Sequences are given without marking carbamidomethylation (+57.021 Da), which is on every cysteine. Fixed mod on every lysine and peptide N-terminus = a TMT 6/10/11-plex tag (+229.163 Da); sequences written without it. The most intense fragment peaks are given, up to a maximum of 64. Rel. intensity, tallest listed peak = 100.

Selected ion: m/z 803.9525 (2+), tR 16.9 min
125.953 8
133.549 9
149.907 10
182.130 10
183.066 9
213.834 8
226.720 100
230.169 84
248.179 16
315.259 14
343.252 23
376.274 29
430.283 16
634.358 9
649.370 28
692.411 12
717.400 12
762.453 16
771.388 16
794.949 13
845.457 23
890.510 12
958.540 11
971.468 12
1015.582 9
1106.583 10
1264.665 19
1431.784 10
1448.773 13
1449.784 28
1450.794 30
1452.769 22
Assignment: LSASEQLGSEK
Confidence: high, 99%
Formula: C63[13C]8H121N15[15N]2O24
Calculated monoisotopic mass: 1605.8979 Da
Cleavages seen: 7 of 10
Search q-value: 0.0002
Neutral mass: 1605.890 Da
Order not shown by the fragments: S4-E5, G8-E10
Explained peaks: 230.169 [tag ion], 376.274 [y(1)], 649.370 [y(4)], 343.252 [b(1)], 845.457 [b(6)], 1264.665 [y(10)], 430.283 [b(2)], 762.453 [y(5)], 315.259 [a(1)], 794.949 [parent-H2O(2+)], 717.400 [b(5)], 890.510 [y(6)], 958.540 [b(7)], 1106.583 [y(8)]

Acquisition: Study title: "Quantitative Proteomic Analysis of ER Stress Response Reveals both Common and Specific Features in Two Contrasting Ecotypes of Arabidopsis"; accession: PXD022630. Sample source (organism): Arabidopsis thaliana. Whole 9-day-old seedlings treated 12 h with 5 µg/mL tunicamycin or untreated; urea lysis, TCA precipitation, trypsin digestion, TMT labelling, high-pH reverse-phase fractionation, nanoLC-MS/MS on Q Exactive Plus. The protease used was trypsin. The spectra were recorded with HCD fragmentation.